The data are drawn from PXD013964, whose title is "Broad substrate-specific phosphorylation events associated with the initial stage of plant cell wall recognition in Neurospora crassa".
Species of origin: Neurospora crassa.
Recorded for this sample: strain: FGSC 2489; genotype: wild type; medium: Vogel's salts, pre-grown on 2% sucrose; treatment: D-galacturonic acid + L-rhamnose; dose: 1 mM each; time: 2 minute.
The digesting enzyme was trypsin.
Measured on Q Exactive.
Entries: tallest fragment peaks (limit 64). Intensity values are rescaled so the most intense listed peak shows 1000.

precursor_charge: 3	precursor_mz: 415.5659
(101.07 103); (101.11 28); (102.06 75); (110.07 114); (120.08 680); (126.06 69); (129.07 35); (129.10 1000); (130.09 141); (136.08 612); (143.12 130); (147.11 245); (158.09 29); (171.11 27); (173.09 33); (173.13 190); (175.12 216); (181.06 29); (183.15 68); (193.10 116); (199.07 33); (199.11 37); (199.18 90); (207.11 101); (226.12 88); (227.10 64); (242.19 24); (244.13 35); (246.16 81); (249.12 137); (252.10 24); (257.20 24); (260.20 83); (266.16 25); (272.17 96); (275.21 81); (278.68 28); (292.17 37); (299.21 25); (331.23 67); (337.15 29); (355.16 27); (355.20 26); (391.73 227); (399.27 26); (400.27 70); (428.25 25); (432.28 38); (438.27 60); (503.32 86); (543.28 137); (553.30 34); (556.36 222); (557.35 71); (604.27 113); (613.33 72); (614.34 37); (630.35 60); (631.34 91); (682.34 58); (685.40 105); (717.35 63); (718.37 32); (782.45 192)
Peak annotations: 147.11 y1, 260.20 y2, 331.23 y3, 432.28 y4, 503.32 y5, 299.21 b3, 428.25 b4, 543.28 b5, 129.10 y1-H2O, 130.09 y1-NH3, 242.19 y2-H2O, 685.40 y7-NH3, 101.11 a1, 101.07 Imm-Q, 102.06 Imm-E
Peptide call: KAVEDAQATALK
Match probability: 0.90
PTMs: none; Formula: C53H93N15O19; Error: -1.1 ppm; Backbone bonds with an ion: 8 of 11; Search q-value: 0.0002; Source protein: Elongation factor 1-gamma (NCU03826, Q7S7R7)